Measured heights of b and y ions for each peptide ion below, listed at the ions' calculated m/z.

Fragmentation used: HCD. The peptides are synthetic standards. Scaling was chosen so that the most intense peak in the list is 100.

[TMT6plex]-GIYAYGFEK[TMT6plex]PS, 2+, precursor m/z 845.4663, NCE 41
203.103 : 10.0 = y(2)
287.192 : 100.0 = b(1)
400.276 : 82.0 = b(2)
560.361 : 10.0 = y(3)
563.339 : 76.0 = b(3)
634.376 : 60.0 = b(4)
689.403 : 5.0 = y(4)
744.419 : 3.0 = b(9)++
797.440 : 19.0 = b(5)
854.461 : 28.0 = b(6)
893.493 : 6.0 = y(6)
1001.529 : 9.0 = b(7)
1056.556 : 3.0 = y(7)
1127.593 : 2.0 = y(8)
1130.572 : 9.0 = b(8)

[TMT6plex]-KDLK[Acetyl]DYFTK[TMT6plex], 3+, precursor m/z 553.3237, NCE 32
312.700 : 3.0 = y(3)++
376.276 : 37.0 = y(1)
378.744 : 12.0 = b(4)++
436.258 : 22.0 = b(5)++
473.292 : 25.0 = b(2)
477.323 : 100.0 = y(2)
517.790 : 7.0 = b(6)++
586.376 : 33.0 = b(3)
591.324 : 2.0 = b(7)++
624.392 : 70.0 = y(3)
641.848 : 3.0 = b(8)++
756.482 : 16.0 = b(4)
787.455 : 23.0 = y(4)
871.509 : 37.0 = b(5)
902.482 : 32.0 = y(5)
1034.572 : 8.0 = b(6)

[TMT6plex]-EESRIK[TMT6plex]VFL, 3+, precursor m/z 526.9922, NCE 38
132.102 : 5.0 = y(1)
279.170 : 17.0 = y(2)
359.213 : 19.0 = b(1)
366.198 : 20.0 = b(4)++
378.239 : 1.0 = y(3)
488.255 : 66.0 = b(2)
502.845 : 3.0 = y(6)++
546.361 : 100.0 = y(7)++
575.287 : 7.0 = b(3)
601.369 : 2.0 = b(6)++
610.882 : 17.0 = y(8)++
650.903 : 2.0 = b(7)++
735.497 : 12.0 = y(4)
844.473 : 3.0 = b(5)
848.581 : 7.0 = y(5)

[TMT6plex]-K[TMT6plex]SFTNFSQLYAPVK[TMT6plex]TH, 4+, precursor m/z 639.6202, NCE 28
156.077 : 33.0 = y(1)
257.124 : 11.0 = y(2)
294.218 : 2.0 = b(1)++
307.695 : 8.0 = y(3)++
337.734 : 2.0 = b(2)++
357.229 : 2.0 = y(4)++
405.755 : 88.0 = y(5)++
411.268 : 3.0 = b(3)++
441.274 : 22.0 = y(6)++
461.792 : 3.0 = b(4)++
518.813 : 20.0 = b(5)++
522.806 : 7.0 = y(7)++
579.348 : 3.0 = y(8)++
587.428 : 1.0 = b(1)
592.347 : 20.0 = b(6)++
614.382 : 12.0 = y(3)
635.863 : 31.0 = b(7)++
643.377 : 1.0 = y(9)++
686.893 : 2.0 = y(10)++
699.893 : 100.0 = b(8)++
713.451 : 7.0 = y(4)
756.435 : 80.0 = b(9)++
767.119 : 8.0 = b(14)+++
800.801 : 11.0 = b(15)+++
810.503 : 61.0 = y(5)
837.966 : 25.0 = b(10)++
873.485 : 21.0 = b(11)++
881.541 : 16.0 = y(6)
1044.604 : 7.0 = y(7)
1157.688 : 1.0 = y(8)

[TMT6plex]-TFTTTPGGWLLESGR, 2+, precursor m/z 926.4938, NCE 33
175.119 : 27.6 = y(1)
232.140 : 8.0 = y(2)
319.172 : 82.8 = y(3)
331.218 : 86.2 = b(1)
448.215 : 16.1 = y(4)
478.286 : 55.2 = b(2)
536.283 : 3.4 = y(10)++
561.299 : 11.5 = y(5)
579.334 : 44.8 = b(3)
674.383 : 10.3 = y(6)
680.382 : 48.3 = b(4)
781.429 : 100.0 = b(5)
917.484 : 91.9 = y(8)
935.504 : 5.7 = b(7)
974.505 : 9.2 = y(9)
992.525 : 18.4 = b(8)
1071.558 : 94.2 = y(10)
1172.606 : 21.8 = y(11)
1178.604 : 14.9 = b(9)
1273.654 : 24.1 = y(12)
1291.688 : 14.9 = b(10)
1374.701 : 18.4 = y(13)
1404.772 : 5.7 = b(11)
1521.770 : 23.0 = y(14)
1533.815 : 6.9 = b(12)
1677.869 : 3.4 = b(14)

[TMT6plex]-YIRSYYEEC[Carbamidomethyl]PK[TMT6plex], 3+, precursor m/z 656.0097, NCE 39
237.168 : 12.0 = y(2)++
331.713 : 15.0 = b(3)++
375.229 : 5.0 = b(4)++
376.276 : 48.0 = y(1)
393.234 : 14.0 = b(1)
456.761 : 3.0 = b(5)++
473.328 : 100.0 = y(2)
506.318 : 11.0 = b(2)
538.292 : 4.0 = b(6)++
602.814 : 19.0 = b(7)++
633.359 : 24.0 = y(3)
662.419 : 3.0 = b(3)
667.335 : 24.0 = b(8)++
747.350 : 8.0 = b(9)++
762.402 : 16.0 = y(4)
787.398 : 5.0 = y(10)++
795.877 : 3.0 = b(10)++
891.444 : 11.0 = y(5)
912.514 : 3.0 = b(5)
1054.508 : 4.0 = y(6)
1075.577 : 4.0 = b(6)
1204.620 : 3.0 = b(7)
1333.663 : 4.0 = b(8)

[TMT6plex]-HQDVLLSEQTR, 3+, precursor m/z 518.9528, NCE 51
175.119 : 30.0 = y(1)
184.118 : 28.0 = b(1)++
248.147 : 29.0 = b(2)++
276.167 : 6.0 = y(2)
305.661 : 90.0 = b(3)++
355.195 : 1.0 = b(4)++
367.229 : 100.0 = b(1)
404.225 : 13.0 = y(3)
495.288 : 20.0 = b(2)
533.268 : 6.0 = y(4)
610.315 : 98.0 = b(3)
620.300 : 25.0 = y(5)
709.383 : 7.0 = b(4)
733.384 : 12.0 = y(6)
846.468 : 3.0 = y(7)

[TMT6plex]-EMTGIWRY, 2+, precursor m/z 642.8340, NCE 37
182.081 : 6.0 = y(1)
338.182 : 6.0 = y(2)
359.213 : 32.0 = b(1)
490.253 : 13.0 = b(2)
524.262 : 5.0 = y(3)
552.297 : 18.0 = b(7)++
591.301 : 17.0 = b(3)
637.346 : 2.0 = y(4)
648.322 : 100.0 = b(4)
694.367 : 7.0 = y(5)
761.406 : 84.0 = b(5)
795.415 : 10.0 = y(6)
926.455 : 26.0 = y(7)
947.486 : 14.0 = b(6)

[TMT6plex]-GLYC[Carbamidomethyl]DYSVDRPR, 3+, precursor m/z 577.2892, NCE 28
175.119 : 6.0 = y(1)
214.640 : 70.0 = y(3)++
272.172 : 8.0 = y(2)
321.688 : 1.0 = y(5)++
365.204 : 3.0 = y(6)++
400.276 : 6.0 = b(2)
428.273 : 4.0 = y(3)
446.735 : 100.0 = y(7)++
504.249 : 2.0 = y(8)++
543.300 : 3.0 = y(4)
642.368 : 2.0 = y(5)
722.338 : 1.0 = y(11)++
723.370 : 3.0 = b(4)
729.400 : 4.0 = y(6)
729.848 : 5.0 = b(10)++
778.374 : 4.0 = b(11)++
838.397 : 48.0 = b(5)
892.464 : 1.0 = y(7)
1001.460 : 2.0 = b(6)
1088.492 : 1.0 = b(7)
1302.587 : 16.0 = b(9)

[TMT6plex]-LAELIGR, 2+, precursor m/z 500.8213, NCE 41
175.119 : 44.0 = y(1)
232.140 : 11.0 = y(2)
343.254 : 20.0 = b(1)
345.224 : 7.0 = y(3)
414.291 : 20.0 = b(2)
458.309 : 25.0 = y(4)
543.334 : 100.0 = b(3)
587.351 : 6.0 = y(5)
656.418 : 54.0 = b(4)
658.388 : 23.0 = y(6)
769.502 : 7.0 = b(5)

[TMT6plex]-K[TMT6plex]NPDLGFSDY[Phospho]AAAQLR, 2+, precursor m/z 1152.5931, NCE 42
175.119 : 100.0 = y(1)
288.203 : 25.0 = y(2)
416.262 : 15.0 = y(3)
487.299 : 24.0 = y(4)
558.336 : 14.0 = y(5)
587.428 : 67.0 = b(1)
629.373 : 18.0 = y(6)
701.471 : 66.0 = b(2)
716.895 : 54.0 = b(9)++
838.410 : 17.0 = b(10)++
872.403 : 48.0 = y(7)
913.551 : 59.0 = b(4)
1026.635 : 7.0 = b(5)
1074.462 : 8.0 = y(9)
1083.656 : 7.0 = b(6)
1391.635 : 19.0 = y(12)
1432.784 : 10.0 = b(9)

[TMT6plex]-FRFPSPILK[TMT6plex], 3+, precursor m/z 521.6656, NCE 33
245.184 : 2.0 = y(2)++
267.173 : 29.0 = b(2)++
340.708 : 15.0 = b(3)++
350.252 : 40.0 = y(4)++
376.276 : 56.0 = y(1)
389.234 : 6.0 = b(4)++
432.750 : 45.0 = b(5)++
442.294 : 3.0 = y(6)++
481.276 : 6.0 = b(6)++
489.360 : 100.0 = y(2)
515.829 : 4.0 = y(7)++
533.340 : 5.0 = b(2)
537.819 : 32.0 = b(7)++
593.879 : 4.0 = y(8)++
594.361 : 23.0 = b(8)++
602.444 : 25.0 = y(3)
699.497 : 84.0 = y(4)
786.529 : 10.0 = y(5)
864.493 : 5.0 = b(5)
883.581 : 13.0 = y(6)
1187.714 : 3.0 = b(8)

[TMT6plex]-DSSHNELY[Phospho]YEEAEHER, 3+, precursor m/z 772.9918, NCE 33
175.119 : 13.0 = y(1)
304.162 : 5.0 = y(2)
328.664 : 17.0 = b(4)++
345.197 : 6.0 = b(1)
385.685 : 49.0 = b(5)++
441.220 : 16.0 = y(3)
450.206 : 100.0 = b(6)++
506.749 : 35.0 = b(7)++
519.261 : 9.0 = b(3)
570.263 : 10.0 = y(4)
628.263 : 50.0 = b(8)++
641.300 : 16.0 = y(5)
653.243 : 3.0 = y(9)++
656.320 : 19.0 = b(4)
709.785 : 9.0 = y(10)++
770.363 : 24.0 = b(5)
774.316 : 13.0 = b(10)++
831.328 : 4.0 = y(12)++
838.838 : 7.0 = b(11)++
899.406 : 25.0 = b(6)
1007.407 : 2.0 = b(14)++
1012.490 : 3.0 = b(7)
1062.449 : 30.0 = y(8)
1305.478 : 23.0 = y(9)
1418.583 : 7.0 = b(9)